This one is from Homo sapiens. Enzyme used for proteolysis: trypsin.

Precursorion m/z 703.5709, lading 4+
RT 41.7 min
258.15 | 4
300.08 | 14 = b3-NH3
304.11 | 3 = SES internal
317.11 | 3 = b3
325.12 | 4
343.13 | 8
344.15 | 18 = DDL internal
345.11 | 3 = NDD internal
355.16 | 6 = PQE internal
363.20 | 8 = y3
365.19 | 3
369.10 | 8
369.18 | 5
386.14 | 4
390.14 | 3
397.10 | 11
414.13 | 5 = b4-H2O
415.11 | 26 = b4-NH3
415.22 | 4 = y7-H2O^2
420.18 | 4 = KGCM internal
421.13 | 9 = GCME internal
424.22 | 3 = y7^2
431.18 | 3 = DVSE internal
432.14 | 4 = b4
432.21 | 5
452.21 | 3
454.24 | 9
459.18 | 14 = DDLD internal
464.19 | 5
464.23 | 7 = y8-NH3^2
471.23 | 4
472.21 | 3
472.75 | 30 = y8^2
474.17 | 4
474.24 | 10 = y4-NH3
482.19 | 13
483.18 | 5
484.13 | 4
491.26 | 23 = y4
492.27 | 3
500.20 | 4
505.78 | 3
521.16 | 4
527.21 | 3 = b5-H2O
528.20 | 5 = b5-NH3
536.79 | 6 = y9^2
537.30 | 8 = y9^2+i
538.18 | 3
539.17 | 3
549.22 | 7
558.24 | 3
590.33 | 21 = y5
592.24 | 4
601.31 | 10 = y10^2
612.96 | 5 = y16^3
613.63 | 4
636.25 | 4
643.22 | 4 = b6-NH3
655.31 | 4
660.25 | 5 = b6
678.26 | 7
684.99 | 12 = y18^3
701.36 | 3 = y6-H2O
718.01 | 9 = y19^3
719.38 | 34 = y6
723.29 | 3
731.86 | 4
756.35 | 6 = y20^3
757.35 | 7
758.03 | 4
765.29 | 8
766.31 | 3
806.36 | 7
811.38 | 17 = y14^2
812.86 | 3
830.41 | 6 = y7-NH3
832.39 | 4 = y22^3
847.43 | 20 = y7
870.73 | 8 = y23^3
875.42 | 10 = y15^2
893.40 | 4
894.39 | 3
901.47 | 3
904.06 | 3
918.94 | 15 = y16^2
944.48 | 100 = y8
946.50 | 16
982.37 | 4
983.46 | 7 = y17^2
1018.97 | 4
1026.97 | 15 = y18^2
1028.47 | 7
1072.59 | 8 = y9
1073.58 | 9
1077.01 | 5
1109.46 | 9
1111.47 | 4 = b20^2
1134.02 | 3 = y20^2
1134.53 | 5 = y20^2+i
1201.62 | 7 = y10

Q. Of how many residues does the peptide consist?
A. Peptide length = 25 residues.

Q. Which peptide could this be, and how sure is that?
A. SNDDLDVSESKGCMEEKPQEVQTSR [very strong, 99%]

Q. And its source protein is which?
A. NAD-dependent protein deacetylase sirtuin-1 (SIRT1, Q96EB6), residues 562 to 586.

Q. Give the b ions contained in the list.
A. b3, b4, b6 and b20.

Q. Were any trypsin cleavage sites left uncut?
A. n = 1; after K11.

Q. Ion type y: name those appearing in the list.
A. y3, y4, y5, y6, y7, y8, y9, y10, y14, y15, y16, y17, y18, y19, y20, y22 and y23.